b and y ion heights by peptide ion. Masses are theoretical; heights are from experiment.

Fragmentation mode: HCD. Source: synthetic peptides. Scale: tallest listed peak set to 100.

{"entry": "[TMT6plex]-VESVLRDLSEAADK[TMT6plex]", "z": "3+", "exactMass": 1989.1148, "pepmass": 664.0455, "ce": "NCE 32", "peaks": [[281.674,1,"y3++"],[329.239,22,"b1"],[376.276,100,"y1"],[457.287,23,"b6++"],[458.281,18,"b2"],[491.303,22,"y2"],[514.801,48,"b7++"],[545.313,5,"b3"],[562.340,30,"y3"],[571.343,10,"b8++"],[614.859,9,"b9++"],[617.335,2,"y9++"],[633.377,43,"y4"],[644.382,18,"b4"],[673.878,4,"y10++"],[679.380,48,"b10++"],[714.898,14,"b11++"],[723.412,2,"y11++"],[750.417,6,"b12++"],[757.466,8,"b5"],[762.419,10,"y5"],[766.928,20,"y12++"],[807.930,64,"b13++"],[831.449,20,"y13++"],[849.452,9,"y6"],[962.536,9,"y7"],[1077.562,5,"y8"]]}

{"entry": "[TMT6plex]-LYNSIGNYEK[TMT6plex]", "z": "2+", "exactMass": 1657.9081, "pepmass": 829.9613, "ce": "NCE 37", "peaks": [[343.254,100,"b1"],[376.276,70,"y1"],[420.227,1,"y5++"],[505.318,32,"y2"],[506.318,46,"b2"],[620.361,50,"b3"],[668.382,25,"y3"],[707.393,62,"b4"],[782.425,16,"y4"],[820.477,24,"b5"],[839.446,64,"y5"],[877.498,19,"b6"],[952.530,19,"y6"],[991.541,27,"b7"],[1039.562,22,"y7"],[1153.605,20,"y8"],[1154.604,15,"b8"],[1283.647,9,"b9"],[1316.668,21,"y9"]]}

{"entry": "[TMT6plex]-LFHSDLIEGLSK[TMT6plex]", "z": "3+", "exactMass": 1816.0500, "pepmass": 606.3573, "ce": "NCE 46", "peaks": [[314.194,33,"b3++"],[343.254,36,"b1"],[357.710,19,"b4++"],[376.276,16,"y1"],[415.224,100,"b5++"],[463.308,31,"y2"],[471.766,4,"b6++"],[490.323,79,"b2"],[576.392,5,"y3"],[627.382,8,"b3"],[633.413,16,"y4"],[714.414,2,"b4"],[762.456,9,"y5"],[829.441,14,"b5"],[875.540,1,"y6"],[942.525,1,"b6"]]}

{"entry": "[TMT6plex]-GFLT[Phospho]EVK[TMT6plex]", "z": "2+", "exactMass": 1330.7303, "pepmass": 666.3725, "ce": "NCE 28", "peaks": [[287.192,13,"b1"],[376.276,78,"y1"],[434.260,22,"b2"],[475.344,38,"y2"],[547.344,34,"b3"],[604.387,100,"y3"],[728.358,4,"b4"],[785.401,4,"y4"],[857.401,5,"b5"],[956.469,15,"b6"]]}

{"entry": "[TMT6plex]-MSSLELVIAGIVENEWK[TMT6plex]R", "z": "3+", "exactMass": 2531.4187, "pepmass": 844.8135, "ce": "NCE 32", "peaks": [[175.119,43,"y1"],[266.692,4,"y2++"],[359.732,43,"y3++"],[361.211,51,"b1"],[424.253,4,"y4++"],[448.243,17,"b2"],[481.274,62,"y5++"],[532.377,6,"y2"],[535.275,21,"b3"],[545.796,9,"y6++"],[595.330,17,"y7++"],[648.359,26,"b4"],[651.872,8,"y8++"],[680.383,38,"y9++"],[715.901,36,"y10++"],[718.456,11,"y3"],[772.443,42,"y11++"],[777.401,96,"b5"],[821.978,28,"y12++"],[847.499,4,"y4"],[878.520,30,"y13++"],[890.485,96,"b6"],[943.041,19,"y14++"],[961.542,17,"y5"],[989.554,68,"b7"],[999.583,13,"y15++"],[1043.099,11,"y16++"],[1086.615,32,"y17++"],[1090.584,26,"y6"],[1102.638,19,"b8"],[1173.675,21,"b9"],[1179.661,23,"b17++"],[1189.653,100,"y7"],[1230.697,17,"b10"],[1302.737,6,"y8"],[1343.781,9,"b11"],[1359.758,30,"y9"],[1430.795,21,"y10"],[1543.879,8,"y11"]]}

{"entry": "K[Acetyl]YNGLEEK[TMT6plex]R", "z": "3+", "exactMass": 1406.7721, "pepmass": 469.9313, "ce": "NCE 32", "peaks": [[175.119,5,"y1"],[266.692,14,"y2++"],[331.213,6,"y3++"],[334.176,7,"b2"],[395.735,3,"y4++"],[448.219,2,"b3"],[452.277,3,"y5++"],[480.787,36,"y6++"],[532.377,1,"y2"],[537.809,100,"y7++"],[619.341,58,"y8++"]]}

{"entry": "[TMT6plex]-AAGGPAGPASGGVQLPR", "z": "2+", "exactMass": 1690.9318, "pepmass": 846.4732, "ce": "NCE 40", "peaks": [[175.119,21,"y1"],[272.172,46,"y2"],[301.207,100,"b1"],[372.244,60,"b2"],[385.256,12,"y3"],[429.266,50,"b3"],[486.287,74,"b4"],[513.314,10,"y4"],[583.340,9,"b5"],[603.833,1,"y13++"],[612.383,3,"y5"],[654.377,47,"b6"],[669.404,5,"y6"],[711.399,70,"b7"],[726.426,13,"y7"],[808.451,2,"b8"],[813.458,15,"y8"],[879.489,14,"b9"],[884.495,7,"y9"],[966.521,6,"b10"],[981.548,26,"y10"],[1023.542,6,"b11"],[1038.569,24,"y11"],[1080.564,17,"b12"],[1109.606,8,"y12"],[1179.632,7,"b13"],[1206.659,17,"y13"],[1263.680,12,"y14"],[1307.691,5,"b14"],[1320.702,17,"y15"],[1391.739,16,"y16"],[1517.827,3,"b16"]]}